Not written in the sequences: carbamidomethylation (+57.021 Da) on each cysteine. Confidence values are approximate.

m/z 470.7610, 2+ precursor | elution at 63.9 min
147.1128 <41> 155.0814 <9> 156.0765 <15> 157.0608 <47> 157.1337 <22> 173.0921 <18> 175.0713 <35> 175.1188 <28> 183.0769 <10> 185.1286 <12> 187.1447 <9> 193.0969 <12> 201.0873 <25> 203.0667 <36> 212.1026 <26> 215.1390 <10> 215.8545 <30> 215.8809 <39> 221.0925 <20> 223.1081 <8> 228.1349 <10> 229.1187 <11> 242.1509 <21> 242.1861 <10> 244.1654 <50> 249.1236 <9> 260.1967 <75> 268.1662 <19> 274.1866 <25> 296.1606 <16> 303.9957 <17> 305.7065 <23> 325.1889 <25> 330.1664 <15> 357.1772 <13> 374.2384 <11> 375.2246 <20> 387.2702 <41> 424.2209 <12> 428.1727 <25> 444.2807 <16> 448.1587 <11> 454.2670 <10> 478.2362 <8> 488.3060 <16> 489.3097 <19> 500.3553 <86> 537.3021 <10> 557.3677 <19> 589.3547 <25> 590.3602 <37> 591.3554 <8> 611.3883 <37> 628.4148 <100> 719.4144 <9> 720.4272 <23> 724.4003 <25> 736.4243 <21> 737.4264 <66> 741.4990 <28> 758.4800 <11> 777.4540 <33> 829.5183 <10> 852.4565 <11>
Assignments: 147.1128 -> y1, 244.1654 -> y2, 444.2807 -> y4, 557.3677 -> y5, 720.4272 -> y6, 777.4540 -> y7, 221.0925 -> b2, 193.0969 -> a2
Best candidate: YGYLSLPK
ID confidence: 90%
Mods: none
Molecular formula: C46H69N9O12
Precursor error: +0.9 ppm
Share of listed intensity explained: 14%
Backbone bonds with an ion: 6 of 7
Source protein: Alpha-catulin (CTNNAL1, A0AAA9S1B7)
Taxon: Bos taurus
Neutral mass: 939.507 Da
Residues whose order the peaks leave open: S5-L6

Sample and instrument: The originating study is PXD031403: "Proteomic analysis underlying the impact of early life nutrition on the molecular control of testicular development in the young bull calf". The sample is from Bos taurus. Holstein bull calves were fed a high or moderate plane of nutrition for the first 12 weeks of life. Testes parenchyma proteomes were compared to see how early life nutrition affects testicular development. Experimental condition: material: testes parenchyma. The peptides result from digestion with trypsin. The measurements used Q Exactive as the mass spectrometer and HCD for fragmentation.